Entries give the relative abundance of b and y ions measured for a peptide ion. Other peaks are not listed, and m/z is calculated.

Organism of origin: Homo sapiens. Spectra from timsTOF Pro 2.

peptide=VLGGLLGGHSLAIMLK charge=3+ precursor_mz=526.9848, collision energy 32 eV
391.237 40 y3
456.770 43 y8++
513.792 100 y10++
626.876 71 y12++
683.897 72 y14++
688.443 45 y6
775.475 46 y7
912.534 48 y8
969.555 27 y9
1026.576 70 y10

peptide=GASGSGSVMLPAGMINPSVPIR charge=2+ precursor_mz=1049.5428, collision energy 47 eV
385.256 100 y3
504.205 71 b7
603.273 54 b8
668.409 51 y6
734.314 87 b9
782.452 42 y7
847.398 73 b10
895.536 27 y8
944.451 67 b11
1083.598 33 y10
1251.688 49 y12
1364.772 40 y13
1495.812 6 y14

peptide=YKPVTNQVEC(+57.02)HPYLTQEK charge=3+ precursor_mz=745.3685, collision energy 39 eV
292.166 26 b2
404.214 29 y3
439.735 46 y7++
505.262 20 y4
588.279 32 y9++
703.377 23 b6
766.364 29 y12++
823.386 37 y13++
873.909 42 y14++
878.462 16 y7
971.970 100 y16++
1015.521 12 y8
1175.551 30 y9

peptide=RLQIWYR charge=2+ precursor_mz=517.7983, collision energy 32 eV
270.192 71 b2
511.335 78 b4
524.262 44 y3
637.346 30 y4
697.414 100 b5
765.404 47 y5
860.478 7 b6
878.488 76 y6

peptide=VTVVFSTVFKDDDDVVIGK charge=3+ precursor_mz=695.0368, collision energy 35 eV
204.134 54 y2
300.192 31 b3
317.218 54 y3
399.260 22 b4
515.355 59 y5
546.329 27 b5
552.283 64 y10++
625.817 40 y11++
630.382 22 y6
633.361 27 b6
725.875 35 y13++
727.364 4 b13++
745.409 64 y7
769.391 24 y14++
842.925 38 y15++
860.436 37 y8
883.946 17 b16++
892.459 64 y16++
941.993 100 y17++
975.463 4 y9
992.517 28 y18++
1103.558 28 y10
1250.626 32 y11
1450.742 13 y13

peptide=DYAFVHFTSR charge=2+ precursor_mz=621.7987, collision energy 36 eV
279.098 52 b2
350.135 74 b3
363.199 33 y3
497.203 15 b4
510.267 37 y4
596.271 16 b5
647.326 100 y5
733.330 21 b6
746.394 20 y6
893.463 21 y7
964.500 28 y8
981.446 14 b8

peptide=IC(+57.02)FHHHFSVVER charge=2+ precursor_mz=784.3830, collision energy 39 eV
558.249 47 b4
589.330 62 y5
695.308 48 b5
736.399 77 y6
832.367 69 b6
873.458 100 y7
1010.517 58 y8
1147.576 61 y9

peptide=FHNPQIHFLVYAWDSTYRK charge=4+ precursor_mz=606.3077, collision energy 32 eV
285.135 34 b2
385.196 58 y6++
399.178 20 b3
437.720 74 b7++
466.277 22 y3
511.254 42 b8++
513.754 37 y8++
567.325 24 y4
567.796 30 b9++
595.285 23 y9++
617.330 45 b10++
624.289 15 b5
654.357 100 y5
698.862 23 b11++
701.362 38 y11++
734.380 42 b12++
737.373 29 b6
769.384 90 y6
774.896 29 y12++
827.420 27 b13++
843.425 16 y13++
874.432 29 b7
884.933 25 b14++
955.463 30 y7
1012.523 27 y16++
1026.500 21 y8
1189.564 26 y9
1548.785 19 y12

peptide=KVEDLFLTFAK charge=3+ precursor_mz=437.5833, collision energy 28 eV
218.150 19 y2
228.171 10 b2
357.213 37 b3
365.218 45 y3
466.266 65 y4
472.240 93 b4
542.290 4 y9++
579.350 85 y5
585.324 100 b5
726.419 33 y6
732.393 34 b6
845.477 9 b7
954.529 8 y8
1083.572 8 y9

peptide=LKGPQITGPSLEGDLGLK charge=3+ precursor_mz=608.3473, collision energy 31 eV
242.186 25 b2
299.208 23 b3
317.218 18 y3
369.729 20 b7++
398.240 31 b8++
422.742 28 y8++
430.302 23 y4
446.766 25 b9++
466.258 28 y9++
490.282 31 b10++
514.785 76 y10++
524.319 50 b5
543.295 40 y11++
545.329 7 y5
546.824 11 b11++
593.819 17 y12++
602.351 53 y6
611.346 18 b12++
637.403 48 b6
639.856 17 b13++
650.361 17 y13++
697.370 13 b14++
714.391 10 y14++
731.393 100 y7
738.451 32 b7
762.917 20 y15++
782.422 15 b16++
791.428 18 y16++
795.472 95 b8
844.477 60 y8
855.475 15 y17++
931.509 54 y9
979.557 40 b10
1028.562 43 y10
1085.584 23 y11
1092.641 18 b11
1186.631 20 y12
1299.715 10 y13

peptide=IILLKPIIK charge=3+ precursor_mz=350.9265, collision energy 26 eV
340.259 56 b3
373.281 38 y3
469.344 23 y8++
470.334 74 y4
598.429 100 y5
678.491 60 b6
711.513 73 y6
791.575 12 b7
824.597 33 y7